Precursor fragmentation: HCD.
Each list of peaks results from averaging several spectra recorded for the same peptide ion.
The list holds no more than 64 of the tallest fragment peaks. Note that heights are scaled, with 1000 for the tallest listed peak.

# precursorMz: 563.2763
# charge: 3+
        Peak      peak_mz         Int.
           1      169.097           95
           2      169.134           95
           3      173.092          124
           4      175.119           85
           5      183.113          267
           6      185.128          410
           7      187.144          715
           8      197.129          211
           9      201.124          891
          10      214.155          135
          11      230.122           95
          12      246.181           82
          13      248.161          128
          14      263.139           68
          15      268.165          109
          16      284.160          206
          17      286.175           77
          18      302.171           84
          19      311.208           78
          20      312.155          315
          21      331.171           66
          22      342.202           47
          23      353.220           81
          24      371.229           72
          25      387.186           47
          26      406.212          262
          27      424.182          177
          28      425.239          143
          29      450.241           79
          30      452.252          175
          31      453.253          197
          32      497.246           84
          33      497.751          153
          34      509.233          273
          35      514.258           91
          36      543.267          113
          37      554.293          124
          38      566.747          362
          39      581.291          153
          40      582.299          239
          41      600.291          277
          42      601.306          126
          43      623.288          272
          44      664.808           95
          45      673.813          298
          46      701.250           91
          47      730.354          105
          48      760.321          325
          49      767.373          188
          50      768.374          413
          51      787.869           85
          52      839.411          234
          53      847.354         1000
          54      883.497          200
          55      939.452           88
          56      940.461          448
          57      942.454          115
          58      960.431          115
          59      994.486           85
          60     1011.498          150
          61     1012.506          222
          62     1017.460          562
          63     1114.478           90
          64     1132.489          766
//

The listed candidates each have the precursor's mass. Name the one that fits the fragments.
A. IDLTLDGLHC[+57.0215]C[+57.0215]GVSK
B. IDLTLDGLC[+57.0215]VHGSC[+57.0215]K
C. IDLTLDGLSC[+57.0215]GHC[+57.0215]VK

Final answer: C, IDLTLDGLSC[+57.0215]GHC[+57.0215]VK. Matched b and y ion counts: 12 for A, 12 for B and 17 for C.

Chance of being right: 99%
Fragment assignments: a2+ 201.124, y2+ 246.181, b3+ 342.202, internal TLDG 387.186, y3+ 406.212, y7++ 424.182, b4-H2O+ 425.239, y9++ 509.233, y4+ 543.267, y10++ 566.747, y5+ 600.291, y11++ 623.288, y12-H2O++ 664.808, y12++ 673.813, y13++ 730.354, y6+ 760.321, y14++ 787.869, y7+ 847.354, y8+ 960.431, y9+ 1017.460, y10-H2O+ 1114.478, y10+ 1132.489